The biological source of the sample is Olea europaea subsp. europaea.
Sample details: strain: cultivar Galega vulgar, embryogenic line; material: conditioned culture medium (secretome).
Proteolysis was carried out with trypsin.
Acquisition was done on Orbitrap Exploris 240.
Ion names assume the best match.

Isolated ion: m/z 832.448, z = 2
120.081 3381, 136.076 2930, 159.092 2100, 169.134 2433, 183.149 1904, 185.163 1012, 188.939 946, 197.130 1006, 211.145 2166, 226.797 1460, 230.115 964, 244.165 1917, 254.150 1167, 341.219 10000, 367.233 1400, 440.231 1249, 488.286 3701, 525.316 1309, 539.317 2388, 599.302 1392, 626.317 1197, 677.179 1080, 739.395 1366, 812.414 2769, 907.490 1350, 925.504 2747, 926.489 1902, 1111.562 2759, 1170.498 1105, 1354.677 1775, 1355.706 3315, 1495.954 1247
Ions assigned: 244.165 -> y2; 341.219 -> y3; 539.317 -> y5; 812.414 -> y8; 925.504 -> y9; 1111.562 -> y10; 1354.677 -> y12; 211.145 -> b2; 367.233 -> b4; 739.395 -> b6; 907.490 -> y9-18; 183.149 -> a2; 169.134 -> internal PV-28; 197.130 -> internal PV; 254.150 -> internal PVG; 440.231 -> internal PVGW; 159.092 -> immonium W
Match: IPVGWWIASDPTPPK 0.99
Modified residues: none
Calculated mass: 1662.8770 Da
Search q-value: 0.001
Neutral mass: 1662.881 Da
Stretches of unproven order: I1-P2, A8-D10, P11-T12, P14-K15